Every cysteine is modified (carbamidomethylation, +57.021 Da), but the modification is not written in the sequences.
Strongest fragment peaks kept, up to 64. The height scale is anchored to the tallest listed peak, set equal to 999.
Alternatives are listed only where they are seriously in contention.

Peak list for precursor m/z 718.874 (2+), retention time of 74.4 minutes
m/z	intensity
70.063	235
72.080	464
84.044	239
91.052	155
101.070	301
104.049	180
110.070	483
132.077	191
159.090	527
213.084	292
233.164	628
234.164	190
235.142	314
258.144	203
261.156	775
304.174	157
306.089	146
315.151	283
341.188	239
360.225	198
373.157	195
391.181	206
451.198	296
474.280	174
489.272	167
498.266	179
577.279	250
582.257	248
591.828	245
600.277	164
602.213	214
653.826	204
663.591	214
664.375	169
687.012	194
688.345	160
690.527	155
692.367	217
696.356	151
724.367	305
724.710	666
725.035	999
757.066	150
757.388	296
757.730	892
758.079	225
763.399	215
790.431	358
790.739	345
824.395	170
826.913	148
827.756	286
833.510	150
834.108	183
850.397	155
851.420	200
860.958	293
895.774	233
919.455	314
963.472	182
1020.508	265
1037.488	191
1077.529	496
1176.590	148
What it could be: {"LFVGGLSWSVDEK": "99%"}
Elemental formula: C67H101N15O20
Monoisotopic mass: 1435.7347 Da
Matched intensity: 29%
Bond coverage: 7 of 12
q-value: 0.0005
Precursor neutral mass: 1435.733 Da
Order not fixed by the main ion series: L1-F2, S7-W8, S9-V10, D11-K13
Peak assignments: {"immonium V": 72.080, "immonium E-H2O": 84.044, "immonium W": 159.090, "a2": 233.164, "y2-H2O": 258.144, "b2": 261.156, "b3": 360.225, "y3": 391.181, "b5": 474.280, "y5": 577.279, "y12-NH3²⁺": 653.826, "y7": 850.397, "y8": 963.472, "y9": 1020.508, "y10": 1077.529, "y11": 1176.590}

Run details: Sample organism: Morus alba. Recorded for this sample: material: suspension culture cells; extract: total protein, phenol extraction, tryptic digest; treatment: control (unelicited); time: 72 h. Digested with trypsin. Measured on 6550 iFunnel Q-TOF LC/MS (CID).